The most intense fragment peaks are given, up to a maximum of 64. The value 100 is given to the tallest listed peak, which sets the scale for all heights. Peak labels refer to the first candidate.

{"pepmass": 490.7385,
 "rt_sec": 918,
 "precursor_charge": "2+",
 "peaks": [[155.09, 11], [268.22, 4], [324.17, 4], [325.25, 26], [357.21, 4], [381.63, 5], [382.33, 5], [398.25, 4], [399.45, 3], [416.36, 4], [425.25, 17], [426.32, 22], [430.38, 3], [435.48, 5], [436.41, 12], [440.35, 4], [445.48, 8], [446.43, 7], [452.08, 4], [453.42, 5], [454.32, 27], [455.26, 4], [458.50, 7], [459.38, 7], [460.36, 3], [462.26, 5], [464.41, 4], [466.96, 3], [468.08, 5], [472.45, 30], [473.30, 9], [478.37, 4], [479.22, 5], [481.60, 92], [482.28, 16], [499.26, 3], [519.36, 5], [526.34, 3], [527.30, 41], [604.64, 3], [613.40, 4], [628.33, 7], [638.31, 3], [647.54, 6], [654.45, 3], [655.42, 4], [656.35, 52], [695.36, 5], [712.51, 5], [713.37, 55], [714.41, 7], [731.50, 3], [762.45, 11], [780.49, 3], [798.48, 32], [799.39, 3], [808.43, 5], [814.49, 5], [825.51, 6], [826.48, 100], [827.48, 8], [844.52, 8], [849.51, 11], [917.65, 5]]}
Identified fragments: 155.09 is y1; 268.22 is y2; 382.33 is y3; 425.25 is y7^2+; 462.26 is b4; 481.60 is precursor-H2O^2+; 519.36 is y4; 647.54 is y5; 695.36 is b6-H2O; 713.37 is b6; 714.41 is b6 iso1; 762.45 is y6; 808.43 is b7-H2O; 826.48 is b7; 827.48 is b7 iso1; 849.51 is y7
Candidate sequences:
  MSDQHNLK(+8) | confident
Mods: a heavy SILAC label on K8 | Chemical formula: C33[13C]6H65N11[15N]2O14S | Calculated mass: 979.4637 Da | Error: -1.2 ppm | Source protein: HTH-type transcriptional regulator MgrA (mgrA, P0C1S0) | Location: 1-8 | Species: Staphylococcus aureus | Measured neutral mass: 979.462 Da

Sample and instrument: Taxon: Staphylococcus aureus subsp. aureus str. Newman. The digesting enzyme was trypsin. The peptide ions were fragmented by CID. Low-resolution MS/MS; allow 0.5 m/z on fragment masses.